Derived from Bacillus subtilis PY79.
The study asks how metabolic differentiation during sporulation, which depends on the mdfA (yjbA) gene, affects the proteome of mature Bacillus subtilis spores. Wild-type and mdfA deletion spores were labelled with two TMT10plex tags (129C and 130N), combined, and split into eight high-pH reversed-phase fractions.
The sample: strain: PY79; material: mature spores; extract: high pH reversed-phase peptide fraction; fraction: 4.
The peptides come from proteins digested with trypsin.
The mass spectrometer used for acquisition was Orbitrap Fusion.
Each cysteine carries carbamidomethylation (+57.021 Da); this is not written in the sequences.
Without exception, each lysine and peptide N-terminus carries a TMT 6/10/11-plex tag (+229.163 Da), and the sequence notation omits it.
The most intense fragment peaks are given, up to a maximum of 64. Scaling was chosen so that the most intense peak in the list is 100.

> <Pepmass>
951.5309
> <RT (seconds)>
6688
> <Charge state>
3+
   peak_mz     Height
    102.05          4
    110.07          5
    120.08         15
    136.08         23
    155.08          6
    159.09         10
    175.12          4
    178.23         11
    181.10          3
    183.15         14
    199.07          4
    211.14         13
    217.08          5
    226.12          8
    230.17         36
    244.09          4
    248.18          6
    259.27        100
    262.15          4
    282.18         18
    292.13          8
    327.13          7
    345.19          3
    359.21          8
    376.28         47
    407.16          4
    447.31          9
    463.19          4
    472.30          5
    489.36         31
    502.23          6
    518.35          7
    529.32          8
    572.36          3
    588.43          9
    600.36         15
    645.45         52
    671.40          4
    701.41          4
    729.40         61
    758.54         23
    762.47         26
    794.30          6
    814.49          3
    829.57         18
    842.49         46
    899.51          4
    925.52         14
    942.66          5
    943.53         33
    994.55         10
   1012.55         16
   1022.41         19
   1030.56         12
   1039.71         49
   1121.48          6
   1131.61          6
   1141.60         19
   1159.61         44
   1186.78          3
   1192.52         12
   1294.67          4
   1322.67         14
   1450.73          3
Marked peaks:
* 102.05 = imm E
* 120.08 = imm F
* 136.08 = imm Y
* 183.15 = internal PL-CO
* 199.07 = internal SE-H2O
* 211.14 = internal PL
* 217.08 = internal SE
* 230.17 = whole tag
* 244.09 = internal QD
* 282.18 = internal PLA
* 292.13 = internal YQ
* 359.21 = b1
* 376.28 = y1
* 407.16 = internal YQD
* 472.30 = b2
* 489.36 = y2
* 529.32 = b3
* 572.36 = a4
* 588.43 = y3
* 600.36 = b4
* 645.45 = y4
* 701.41 = a5
* 729.40 = b5
* 758.54 = y5
* 814.49 = a6
* 829.57 = y6
* 842.49 = b6
* 925.52 = b7-H2O
* 942.66 = y7
* 943.53 = b7
* 1012.55 = b8-H2O
* 1030.56 = b8
* 1039.71 = y8
* 1131.61 = a9
* 1141.60 = b9-H2O
* 1159.61 = b9
* 1186.78 = y9
* 1294.67 = a10
* 1322.67 = b10
* 1450.73 = b11
Peptide: ELGAELTSEYQDTFPLAIGVLK
Confidence: 0.99
Bonds covered: 20 of 21
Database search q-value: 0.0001
Species: Bacillus subtilis
Order not shown by the fragments: D12-T13